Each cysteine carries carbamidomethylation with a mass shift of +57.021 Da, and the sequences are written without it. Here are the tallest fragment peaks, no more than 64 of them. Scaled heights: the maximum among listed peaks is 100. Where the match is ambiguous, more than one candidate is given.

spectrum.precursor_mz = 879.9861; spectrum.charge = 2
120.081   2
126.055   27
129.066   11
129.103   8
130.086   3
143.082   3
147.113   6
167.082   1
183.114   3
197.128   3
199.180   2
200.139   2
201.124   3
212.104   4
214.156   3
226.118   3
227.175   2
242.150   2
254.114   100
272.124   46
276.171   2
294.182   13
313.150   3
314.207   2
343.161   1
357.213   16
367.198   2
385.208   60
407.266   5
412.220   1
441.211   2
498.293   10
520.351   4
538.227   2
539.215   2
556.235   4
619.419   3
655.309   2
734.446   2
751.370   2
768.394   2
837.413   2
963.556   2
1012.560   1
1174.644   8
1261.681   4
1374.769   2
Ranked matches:
  [Acetyl]-TQILSPNTQDVLIFK (confidence 99%)
PTMs: acetylation on the N-terminus
Error: +0.7 ppm
Backbone bonds with an ion: 11 of 14
From protein: N-acetylgalactosamine kinase (GALK2, Q01415)
Location: 313-327
Species: Homo sapiens
Residues whose order the peaks leave open: T1-Q2, P6-N7, T8-Q9
Identified fragments: y1 147.113; y2 294.182; y3 407.266; y4 520.351; y5 619.419; y6 734.446; y8 963.556; y10 1174.644; y11 1261.681; y12 1374.769; b2 272.124; b3 385.208; b4 498.293; y1-H2O 129.103; y1-NH3 130.086; y2-H2O 276.171; b2-H2O 254.114; b3-H2O 367.198; a3 357.213; internal LS-H2O 183.114; internal IL-CO 199.180; internal LS 201.124; internal PN 212.104; internal QI-CO 214.156; internal IL 227.175; internal QI 242.150; internal PNT 313.150; internal ILS 314.207; internal QDV 343.161; internal LSPN 412.220; internal PNTQ 441.211; internal PNTQD 556.235; internal PNTQDV 655.309; imm(F) 120.081

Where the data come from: This one is from Homo sapiens. Protein cleavage by trypsin. The experiment used HCD for fragmentation.